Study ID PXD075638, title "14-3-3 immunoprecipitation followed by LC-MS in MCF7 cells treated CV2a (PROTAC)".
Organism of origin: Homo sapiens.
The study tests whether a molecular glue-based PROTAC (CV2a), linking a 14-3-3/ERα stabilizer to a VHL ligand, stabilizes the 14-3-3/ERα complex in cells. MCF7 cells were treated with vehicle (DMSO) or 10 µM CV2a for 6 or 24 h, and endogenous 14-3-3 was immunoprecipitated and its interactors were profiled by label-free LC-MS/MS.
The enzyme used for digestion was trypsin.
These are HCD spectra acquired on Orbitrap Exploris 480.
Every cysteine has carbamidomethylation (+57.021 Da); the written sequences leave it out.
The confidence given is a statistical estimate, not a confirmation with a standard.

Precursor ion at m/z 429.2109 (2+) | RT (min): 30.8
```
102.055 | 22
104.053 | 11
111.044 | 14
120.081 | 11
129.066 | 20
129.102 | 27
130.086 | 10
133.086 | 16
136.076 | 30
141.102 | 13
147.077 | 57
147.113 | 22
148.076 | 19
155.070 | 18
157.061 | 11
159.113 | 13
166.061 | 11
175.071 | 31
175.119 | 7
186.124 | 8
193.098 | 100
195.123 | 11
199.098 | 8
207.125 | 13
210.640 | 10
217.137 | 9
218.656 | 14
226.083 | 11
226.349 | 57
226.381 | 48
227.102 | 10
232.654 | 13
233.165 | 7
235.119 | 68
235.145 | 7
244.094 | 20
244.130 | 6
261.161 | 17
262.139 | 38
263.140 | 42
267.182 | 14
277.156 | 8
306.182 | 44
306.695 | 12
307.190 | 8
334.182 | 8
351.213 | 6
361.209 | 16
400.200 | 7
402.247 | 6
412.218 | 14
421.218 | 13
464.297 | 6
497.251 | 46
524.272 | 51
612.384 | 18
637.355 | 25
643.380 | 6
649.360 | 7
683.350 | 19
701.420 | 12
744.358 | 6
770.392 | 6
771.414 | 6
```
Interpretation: SSSVPHPF
How sure: almost certain
Formula: C39H56N10O12 | Calculated monoisotopic mass: 856.4079 Da | Precursor error: -0.8 ppm | Cleavages seen: 5 of 7 | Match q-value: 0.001 | Protein match: Rho guanine nucleotide exchange factor 16 (ARHGEF16, Q5VV41) | Residues: 576-583 | Taxon: Homo sapiens
Peak identities: 120.081 is immonium F | 147.077 is a2 | 148.076 is y1-18 | 157.061 is b2-18 | 175.071 is b2 | 244.094 is b3-18 | 263.140 is y2 | 400.200 is y3 | 421.218 is internal-SVPH | 497.251 is y4 | 683.350 is y6 | 770.392 is y7